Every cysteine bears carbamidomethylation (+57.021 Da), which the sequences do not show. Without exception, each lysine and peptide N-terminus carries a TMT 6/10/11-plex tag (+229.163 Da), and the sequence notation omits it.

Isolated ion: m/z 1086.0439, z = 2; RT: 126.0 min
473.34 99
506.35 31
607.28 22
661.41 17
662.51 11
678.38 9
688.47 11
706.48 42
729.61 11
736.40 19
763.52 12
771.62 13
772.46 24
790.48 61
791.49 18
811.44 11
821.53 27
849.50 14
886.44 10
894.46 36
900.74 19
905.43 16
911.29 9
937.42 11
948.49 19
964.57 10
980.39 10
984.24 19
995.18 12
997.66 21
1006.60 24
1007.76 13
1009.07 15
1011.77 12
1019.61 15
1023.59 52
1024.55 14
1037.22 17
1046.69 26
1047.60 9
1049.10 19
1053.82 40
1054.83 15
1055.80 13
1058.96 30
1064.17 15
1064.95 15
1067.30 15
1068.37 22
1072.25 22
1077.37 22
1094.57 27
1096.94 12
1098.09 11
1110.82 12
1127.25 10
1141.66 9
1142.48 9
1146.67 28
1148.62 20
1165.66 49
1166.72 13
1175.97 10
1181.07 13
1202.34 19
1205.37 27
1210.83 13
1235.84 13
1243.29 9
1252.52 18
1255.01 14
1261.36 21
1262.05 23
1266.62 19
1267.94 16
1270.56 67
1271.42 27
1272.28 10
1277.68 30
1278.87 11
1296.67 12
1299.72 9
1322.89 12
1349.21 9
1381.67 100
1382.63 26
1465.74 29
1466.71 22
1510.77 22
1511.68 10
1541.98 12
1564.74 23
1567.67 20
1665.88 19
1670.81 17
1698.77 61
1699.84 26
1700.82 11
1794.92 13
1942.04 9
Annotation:
473.34 y2 +PK
661.41 y4 +GM
790.48 y5 +E
905.43 y6 +D
1006.60 y7 +T
1148.62 y9 +AA
1277.68 y10 +E
1465.74 y12 +GM
1564.74 y13 +V
1665.88 y14 +T
1794.92 y15 +E
506.35 b2 +FE
607.28 b3 +T
706.48 b4 +V
763.52 b5 +G
894.46 b6 +M
1023.59 b7 +E
1094.57 b8 +A
1165.66 b9 +A
1266.62 b10 +T
1381.67 b11 +D
1510.77 b12 +E
1567.67 b13 +G
1698.77 b14 +M
772.46 y5-H2O
688.47 b4-H2O
678.38 a4
1670.81 a14
1077.37 parent-H2O^2
791.49 y5 13C
1007.76 y7 13C
1024.55 b7 13C
1166.72 b9 13C
1278.87 y10 13C
1382.63 b11 13C
1466.71 y12 13C
1511.68 b12 13C
1699.84 b14 13C
Proposed peptide: FETVGMEAATDEGMPK
Posterior probability: 99%
PTMs: only the fixed ones | Chemical formula: C88[13C]8H153N19[15N]2O31S2 | Precursor mass error: +1.9 ppm | Explained intensity: 52% | Cleavages seen: 14 of 15 | Protein: Interleukin-6 receptor subunit beta (IL6ST, P40189) | Residues: 888-903 | Neutral mass: 2170.073 Da

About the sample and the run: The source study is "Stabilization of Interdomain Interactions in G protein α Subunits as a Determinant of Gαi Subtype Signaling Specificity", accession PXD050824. Sample species: Homo sapiens. Digest: trypsin. The measurements used Orbitrap Fusion as the mass spectrometer and CID for fragmentation. Fragment masses are of low resolution, good to about 0.5 m/z.